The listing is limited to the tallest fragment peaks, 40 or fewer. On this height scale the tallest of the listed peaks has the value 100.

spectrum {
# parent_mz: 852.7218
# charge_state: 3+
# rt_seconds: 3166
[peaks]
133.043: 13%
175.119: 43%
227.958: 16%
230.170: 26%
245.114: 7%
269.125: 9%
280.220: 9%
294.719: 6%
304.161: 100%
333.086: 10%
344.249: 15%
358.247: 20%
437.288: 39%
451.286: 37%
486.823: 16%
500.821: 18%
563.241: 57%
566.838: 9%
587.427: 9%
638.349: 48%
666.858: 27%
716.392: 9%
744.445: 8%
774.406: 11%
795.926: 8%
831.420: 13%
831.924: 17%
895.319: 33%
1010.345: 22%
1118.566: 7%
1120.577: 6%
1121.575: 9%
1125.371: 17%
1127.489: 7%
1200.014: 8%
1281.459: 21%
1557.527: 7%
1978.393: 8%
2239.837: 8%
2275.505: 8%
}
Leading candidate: [TMT6plex]-K[TMT6plex]QWVC[Carbamidomethyl]DGVDDC[Carbamidomethyl]GDGSDER - very strong, 99%
Elemental formula: C98[13C]8H164N28[15N]2O39S2; Theoretical neutral mass: 2555.1422 Da; Error: +0.5 ppm; Matched intensity: 71%; Bonds covered: 12 of 17; Observed mass: 2555.144 Da; Stretches of unproven order: C5-D6, C11-D13, G14-D16
Assigned peaks: 175.12 is y1, 304.16 is y2, 563.24 is y5, 895.32 is y8, 1010.35 is y9, 1125.37 is y10, 1281.46 is y12, 587.43 is b1, 358.25 is b2²⁺, 451.29 is b3²⁺, 500.82 is b4²⁺, 638.35 is b6²⁺, 666.86 is b7²⁺, 716.39 is b8²⁺, 831.42 is b10²⁺, 333.09 is C[Carbamidomethyl]DG internal, 133.04 is Imm-C(cam), 230.17 is cleaved tag, 831.92 is b10²⁺ isotope

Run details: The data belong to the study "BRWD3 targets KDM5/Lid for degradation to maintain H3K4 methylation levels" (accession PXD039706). Derived from Drosophila melanogaster. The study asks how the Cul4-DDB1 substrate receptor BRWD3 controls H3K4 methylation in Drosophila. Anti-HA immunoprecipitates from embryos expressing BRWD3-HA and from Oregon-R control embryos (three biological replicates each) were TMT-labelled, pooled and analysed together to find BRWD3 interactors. Experimental condition: material: embryos; time: 18-24 h after egg laying; extract: anti-HA immunoprecipitation; mixed conditions: BRWD3-HA IP and Oregon-R control IP, 3 replicates each. Protease for the digest: trypsin. Which instrument and fragmentation? Orbitrap Fusion and HCD.